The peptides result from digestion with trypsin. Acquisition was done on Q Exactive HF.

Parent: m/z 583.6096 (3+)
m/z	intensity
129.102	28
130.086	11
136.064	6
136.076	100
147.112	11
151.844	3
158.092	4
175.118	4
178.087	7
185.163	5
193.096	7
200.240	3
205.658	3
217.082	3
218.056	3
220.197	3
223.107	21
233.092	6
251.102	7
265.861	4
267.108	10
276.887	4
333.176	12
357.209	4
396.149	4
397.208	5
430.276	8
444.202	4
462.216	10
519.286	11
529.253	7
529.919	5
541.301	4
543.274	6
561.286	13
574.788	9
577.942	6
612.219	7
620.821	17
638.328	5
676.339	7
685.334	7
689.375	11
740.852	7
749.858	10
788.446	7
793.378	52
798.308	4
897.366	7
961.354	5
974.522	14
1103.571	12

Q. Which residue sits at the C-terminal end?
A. Lysine, symbol K.

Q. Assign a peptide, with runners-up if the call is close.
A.
- YSEEHEWVKVEGEK: 99%

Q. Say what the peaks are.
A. y1-H2O = 129.102, y1-NH3 = 130.086, Y immonium = 136.076, y1 = 147.112, int(SE) = 217.082, a2 = 223.107, b2-H2O = 233.092, b2 = 251.102, int(EH) = 267.108, y3 = 333.176, int(KVE) = 357.209, int(EEH) = 396.149, y4-H2O = 444.202, y4 = 462.216, y13³⁺ = 529.253, y5-H2O = 543.274, y5 = 561.286, parent-NH3³⁺ = 577.942, y10²⁺ = 620.821, y11-H2O²⁺ = 676.339, y11²⁺ = 685.334, y6 = 689.375, y12-H2O²⁺ = 740.852, y12²⁺ = 749.858, y7 = 788.446, y13²⁺ = 793.378, b7 = 961.354, y8 = 974.522, y9 = 1103.571